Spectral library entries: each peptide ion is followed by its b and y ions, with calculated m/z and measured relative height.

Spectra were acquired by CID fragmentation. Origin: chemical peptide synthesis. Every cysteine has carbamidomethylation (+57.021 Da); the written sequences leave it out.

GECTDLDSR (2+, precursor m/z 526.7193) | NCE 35
<peaks>
187.071: I = 7.00 "b2"
262.151: I = 17.00 "y2"
347.102: I = 17.00 "b3"
377.178: I = 17.00 "y3"
433.687: I = 100.00 "y7^2+"
448.150: I = 4.00 "b4"
490.262: I = 14.00 "y4"
498.209: I = 2.00 "y8^2+"
563.177: I = 9.00 "b5"
605.289: I = 21.00 "y5"
676.261: I = 10.00 "b6"
706.337: I = 37.99 "y6"
791.288: I = 10.00 "b7"
866.367: I = 30.00 "y7"
878.320: I = 2.00 "b8"
</peaks>

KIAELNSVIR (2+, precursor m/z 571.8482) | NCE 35
<peaks>
175.119: I = 2.00 "y1"
242.186: I = 4.00 "b2"
288.203: I = 3.00 "y2"
313.223: I = 2.00 "b3"
387.271: I = 2.00 "y3"
442.266: I = 3.00 "b4"
474.303: I = 6.00 "y4"
507.801: I = 2.00 "y9^2+"
555.350: I = 5.00 "b5"
588.346: I = 18.01 "y5"
701.430: I = 24.00 "y6"
830.473: I = 20.00 "y7"
855.493: I = 3.00 "b8"
901.510: I = 100.00 "y8"
968.578: I = 5.00 "b9"
1014.594: I = 46.00 "y9"
</peaks>

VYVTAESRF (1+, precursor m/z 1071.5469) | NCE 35
<peaks>
322.187: I = 3.00 "y2"
362.207: I = 2.00 "b3"
409.219: I = 97.02 "y3"
463.255: I = 8.00 "b4"
534.292: I = 11.00 "b5"
538.262: I = 2.00 "y4"
609.299: I = 13.00 "y5"
663.335: I = 11.00 "b6"
710.347: I = 8.00 "y6"
750.367: I = 3.00 "b7"
809.415: I = 8.00 "y7"
906.468: I = 100.00 "b8"
972.479: I = 5.00 "y8"
</peaks>

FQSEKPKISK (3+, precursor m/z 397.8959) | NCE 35
<peaks>
276.134: I = 16.00 "b2"
286.692: I = 2.00 "y5^2+"
350.739: I = 6.00 "y6^2+"
415.261: I = 2.00 "y7^2+"
458.777: I = 100.00 "y8^2+"
522.806: I = 8.00 "y9^2+"
523.287: I = 5.00 "b9^2+"
572.377: I = 4.00 "y5"
</peaks>

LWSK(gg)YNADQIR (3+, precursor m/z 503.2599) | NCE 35
<peaks>
175.119: I = 2.00 "y1"
288.203: I = 4.00 "y2"
300.171: I = 29.00 "b2"
301.666: I = 6.00 "y5^2+"
358.688: I = 3.00 "y6^2+"
387.203: I = 3.00 "b3"
396.706: I = 2.00 "b5^2+"
416.262: I = 9.00 "y3"
440.220: I = 5.00 "y7^2+"
453.727: I = 6.00 "b6^2+"
489.246: I = 9.00 "b7^2+"
531.289: I = 28.00 "y4"
546.759: I = 3.00 "b8^2+"
561.289: I = 6.00 "y8^2+"
602.326: I = 18.01 "y5"
604.805: I = 100.00 "y9^2+"
610.788: I = 1.00 "b9^2+"
629.341: I = 3.00 "b4"
667.330: I = 2.00 "b10^2+"
697.844: I = 11.00 "y10^2+"
716.369: I = 4.00 "y6"
792.404: I = 3.00 "b5"
879.432: I = 3.00 "y7"
</peaks>

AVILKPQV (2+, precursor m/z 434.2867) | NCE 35
<peaks>
171.113: I = 31.01 "b2"
284.197: I = 22.00 "b3"
343.198: I = 4.00 "y3"
349.234: I = 68.99 "y6^2+"
375.747: I = 7.00 "b7^2+"
397.281: I = 14.00 "b4"
398.768: I = 6.00 "y7^2+"
471.293: I = 23.00 "y4"
525.376: I = 2.00 "b5"
584.377: I = 46.00 "y5"
697.461: I = 100.00 "y6"
750.487: I = 7.00 "b7"
</peaks>

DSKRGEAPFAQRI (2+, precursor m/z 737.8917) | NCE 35
<peaks>
487.262: I = 3.00 "b4"
572.815: I = 5.00 "y10^2+"
594.294: I = 2.00 "b11^2+"
636.862: I = 3.00 "y11^2+"
672.344: I = 18.99 "b12^2+"
673.326: I = 13.00 "b6"
680.378: I = 100.00 "y12^2+"
731.420: I = 5.00 "y6"
744.363: I = 2.00 "b7"
802.457: I = 14.00 "y7"
931.500: I = 2.00 "y8"
988.521: I = 15.00 "y9"
1059.522: I = 2.00 "b10"
1187.580: I = 2.00 "b11"
</peaks>

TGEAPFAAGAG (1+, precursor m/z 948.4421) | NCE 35
<peaks>
359.156: I = 2.00 "b4"
590.293: I = 62.99 "y7"
603.277: I = 8.00 "b6"
661.330: I = 16.00 "y8"
674.314: I = 28.00 "b7"
745.352: I = 62.99 "b8"
790.373: I = 2.00 "y9"
802.373: I = 18.99 "b9"
873.410: I = 100.00 "b10"
</peaks>

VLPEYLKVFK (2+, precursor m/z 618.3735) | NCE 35
<peaks>
213.160: I = 2.00 "b2"
393.250: I = 1.00 "y3"
512.297: I = 100.00 "y8^2+"
568.839: I = 3.00 "y9^2+"
797.492: I = 2.00 "y6"
1023.587: I = 12.00 "y8"
</peaks>

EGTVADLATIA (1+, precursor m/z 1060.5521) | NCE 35
<peaks>
686.336: I = 10.71 "b7"
757.373: I = 17.86 "b8"
858.420: I = 28.56 "b9"
971.504: I = 100.00 "b10"
</peaks>

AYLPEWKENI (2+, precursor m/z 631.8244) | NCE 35
<peaks>
235.108: I = 26.00 "b2"
348.192: I = 26.00 "b3"
445.245: I = 1.00 "b4"
458.232: I = 50.00 "y7^2+"
503.282: I = 5.00 "y4"
514.774: I = 40.99 "y8^2+"
566.277: I = 21.00 "b9^2+"
574.287: I = 4.00 "b5"
689.362: I = 6.00 "y5"
760.366: I = 6.00 "b6"
818.404: I = 2.00 "y6"
888.461: I = 1.00 "b7"
915.457: I = 100.00 "y7"
1017.504: I = 4.00 "b8"
1028.541: I = 5.00 "y8"
1131.547: I = 2.00 "b9"
</peaks>

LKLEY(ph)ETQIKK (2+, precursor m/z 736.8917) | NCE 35
<peaks>
242.186: I = 11.00 "b2"
275.208: I = 10.00 "y2"
355.270: I = 6.00 "b3"
388.292: I = 5.00 "y3"
479.220: I = 3.00 "b7^2+"
484.313: I = 5.00 "b4"
495.239: I = 3.00 "y7^2+"
516.350: I = 6.00 "y4"
543.249: I = 3.00 "b8^2+"
559.760: I = 2.00 "y8^2+"
599.791: I = 2.00 "b9^2+"
616.302: I = 34.01 "y9^2+"
617.398: I = 15.00 "y5"
663.839: I = 2.00 "b10^2+"
680.350: I = 22.00 "y10^2+"
727.343: I = 100.00 "b5"
746.441: I = 5.00 "y6"
856.385: I = 7.00 "b6"
957.433: I = 8.00 "b7"
989.470: I = 24.00 "y7"
1085.491: I = 17.00 "b8"
1118.513: I = 25.00 "y8"
1198.576: I = 36.01 "b9"
1231.597: I = 62.99 "y9"
1326.671: I = 12.00 "b10"
</peaks>